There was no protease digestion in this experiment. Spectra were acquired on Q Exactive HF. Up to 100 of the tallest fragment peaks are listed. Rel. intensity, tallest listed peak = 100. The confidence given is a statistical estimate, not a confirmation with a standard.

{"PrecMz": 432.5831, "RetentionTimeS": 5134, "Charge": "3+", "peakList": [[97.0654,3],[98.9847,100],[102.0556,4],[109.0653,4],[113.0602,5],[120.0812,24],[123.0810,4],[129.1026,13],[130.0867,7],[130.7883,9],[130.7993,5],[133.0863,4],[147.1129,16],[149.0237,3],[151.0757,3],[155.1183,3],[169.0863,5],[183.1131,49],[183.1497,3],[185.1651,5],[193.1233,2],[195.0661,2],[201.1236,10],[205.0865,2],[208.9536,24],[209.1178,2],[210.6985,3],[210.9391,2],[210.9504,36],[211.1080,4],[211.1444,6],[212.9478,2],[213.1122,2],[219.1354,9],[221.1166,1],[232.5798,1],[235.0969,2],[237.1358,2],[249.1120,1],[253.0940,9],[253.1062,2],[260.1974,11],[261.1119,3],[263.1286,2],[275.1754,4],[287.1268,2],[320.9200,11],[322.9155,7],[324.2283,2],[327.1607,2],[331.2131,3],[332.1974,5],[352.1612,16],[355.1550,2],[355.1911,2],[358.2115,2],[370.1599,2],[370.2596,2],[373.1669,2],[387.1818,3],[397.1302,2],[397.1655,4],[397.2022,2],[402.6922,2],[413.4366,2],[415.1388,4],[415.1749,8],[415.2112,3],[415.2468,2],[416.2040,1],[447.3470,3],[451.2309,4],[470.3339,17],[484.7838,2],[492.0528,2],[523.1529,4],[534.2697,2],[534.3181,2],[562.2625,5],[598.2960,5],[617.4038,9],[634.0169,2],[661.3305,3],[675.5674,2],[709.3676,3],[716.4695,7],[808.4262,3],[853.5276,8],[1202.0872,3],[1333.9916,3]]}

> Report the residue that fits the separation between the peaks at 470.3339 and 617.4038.
Peak-to-peak difference 147.0699; matches phenylalanine (F), residue mass 147.0684.

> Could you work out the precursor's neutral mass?
1294.727 Da, obtained as 3 × (m/z − 1.00728).

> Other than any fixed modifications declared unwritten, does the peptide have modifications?
No, there is none to report.

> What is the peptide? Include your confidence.
EVVDHVFPLLK 99%

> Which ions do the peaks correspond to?
m/z 147.1129: y1
m/z 260.1974: y2
m/z 470.3339: y4
m/z 617.4038: y5
m/z 716.4695: y6
m/z 853.5276: y7
m/z 484.7838: y8++
m/z 534.3181: y9++
m/z 129.1026: y1-H2O
m/z 130.0867: y1-NH3
m/z 211.1080: b2-H2O
m/z 562.2625: b5-H2O
m/z 661.3305: b6-H2O
m/z 102.0556: a1
m/z 201.1236: a2
m/z 324.2283: internal PLL
m/z 352.1612: internal VDH
m/z 358.2115: internal FPL
m/z 451.2309: internal VVDH
m/z 120.0812: immonium F

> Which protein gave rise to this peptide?
Phosphatidate phosphatase LPIN1 (LPIN1, Q14693), residues 844 to 854.

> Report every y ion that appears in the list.
y1, y2, y4, y5, y6, y7, y8 and y9.

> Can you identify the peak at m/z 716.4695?
m/z 716.4695 is identified as y6, representing the last 6 residues (VFPLLK), charge 1+.

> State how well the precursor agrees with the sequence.
The calculated m/z comes out at 432.5835, for an error of -0.8 ppm.